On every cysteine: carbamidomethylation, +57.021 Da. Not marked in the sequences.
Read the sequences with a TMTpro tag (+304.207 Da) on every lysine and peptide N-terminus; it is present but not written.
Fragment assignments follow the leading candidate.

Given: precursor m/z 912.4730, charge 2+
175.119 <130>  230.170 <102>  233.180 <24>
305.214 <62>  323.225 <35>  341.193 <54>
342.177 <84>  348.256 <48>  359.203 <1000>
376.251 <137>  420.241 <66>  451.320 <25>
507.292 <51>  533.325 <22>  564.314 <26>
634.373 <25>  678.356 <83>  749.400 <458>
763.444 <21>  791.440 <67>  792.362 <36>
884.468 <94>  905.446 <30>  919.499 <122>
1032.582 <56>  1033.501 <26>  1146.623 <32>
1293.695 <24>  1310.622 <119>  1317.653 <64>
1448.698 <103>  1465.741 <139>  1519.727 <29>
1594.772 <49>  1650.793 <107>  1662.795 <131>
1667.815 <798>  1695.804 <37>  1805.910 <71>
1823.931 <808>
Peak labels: {"y(1)": 175.119, "y(3)": 359.203, "y(7)": 792.362, "y(8)": 905.446, "y(9)": 1033.501, "y(12)": 1317.653, "y(13)": 1448.698, "b(1)": 376.251, "b(2)": 507.292, "b(3)": 564.314, "b(4)": 678.356, "b(5)": 791.440, "b(6)": 919.499, "b(7)": 1032.582, "b(8)": 1146.623, "b(9)": 1293.695, "b(11)": 1465.741, "y(3)-H2O": 341.193, "y(3)-NH3": 342.177, "a(1)": 348.256, "a(5)": 763.444, "precursor": 1823.931, "whole tag": 305.214}
Peptide call: AMGNLQINFGDPSR (99%)
PTMs: only the fixed ones | Calculated mass: 1822.9321 Da | Explained intensity: 59% | Cleavages seen: 11 of 13 | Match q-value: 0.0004 | From protein: Guanine nucleotide-binding protein G(i) subunit alpha-2 (LOC103061739, A0A9F2PN49) | Protein positions: 35-48 | Protein's organism: Python bivittatus

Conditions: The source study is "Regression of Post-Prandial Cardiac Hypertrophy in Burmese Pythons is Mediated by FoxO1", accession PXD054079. The material is from Python bivittatus. Experimental condition: material: heart ventricle tissue; mixed: pooled feeding timepoints (TMT multiplex). Enzyme: trypsin. Instrument | Q Exactive HF-X. The peak lists were processed by MaxQuant, which moves fragments of known charge to their 1+ m/z.